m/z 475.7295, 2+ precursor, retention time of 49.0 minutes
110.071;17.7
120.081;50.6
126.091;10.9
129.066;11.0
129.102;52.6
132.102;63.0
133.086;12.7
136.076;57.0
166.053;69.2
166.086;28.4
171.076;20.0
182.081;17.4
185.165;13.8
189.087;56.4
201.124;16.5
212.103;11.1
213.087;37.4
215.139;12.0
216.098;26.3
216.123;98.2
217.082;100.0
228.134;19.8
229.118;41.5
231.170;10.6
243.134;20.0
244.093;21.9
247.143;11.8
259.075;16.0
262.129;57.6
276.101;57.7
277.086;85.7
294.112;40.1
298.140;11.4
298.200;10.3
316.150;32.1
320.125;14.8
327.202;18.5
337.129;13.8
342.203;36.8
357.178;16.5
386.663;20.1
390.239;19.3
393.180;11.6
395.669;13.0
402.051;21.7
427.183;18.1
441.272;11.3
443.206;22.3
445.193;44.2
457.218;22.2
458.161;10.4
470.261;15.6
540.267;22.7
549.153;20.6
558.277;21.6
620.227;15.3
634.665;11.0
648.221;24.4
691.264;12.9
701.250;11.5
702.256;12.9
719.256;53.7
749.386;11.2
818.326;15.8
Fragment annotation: y1 at 166.05 | y2 at 294.11 | y3 at 393.18 | b2 at 217.08 | b3 at 316.15 | b4 at 445.19 | b5 at 558.28 | y2-H2O at 276.10 | y2-NH3 at 277.09 | b3-H2O at 298.14 | b4-H2O at 427.18 | b5-H2O at 540.27 | a2 at 189.09 | int. VEL at 342.20 | int. VELV at 441.27 | int. ELVQ at 470.26
Peptide: SEVELVQM(ox), 99%
Elemental formula: C39H67N9O16S; Bonds covered: 6 of 7; Precursor neutral mass: 949.444 Da; Order not shown by the fragments: S1-E2

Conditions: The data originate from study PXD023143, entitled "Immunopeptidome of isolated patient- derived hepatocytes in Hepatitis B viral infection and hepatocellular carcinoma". Taxonomy: Homo sapiens. Sample conditions: extract: HLA-I bound peptides (immunoprecipitation). Note that the peptides were measured with no protease digestion. Acquisition: HCD on Orbitrap Fusion Lumos.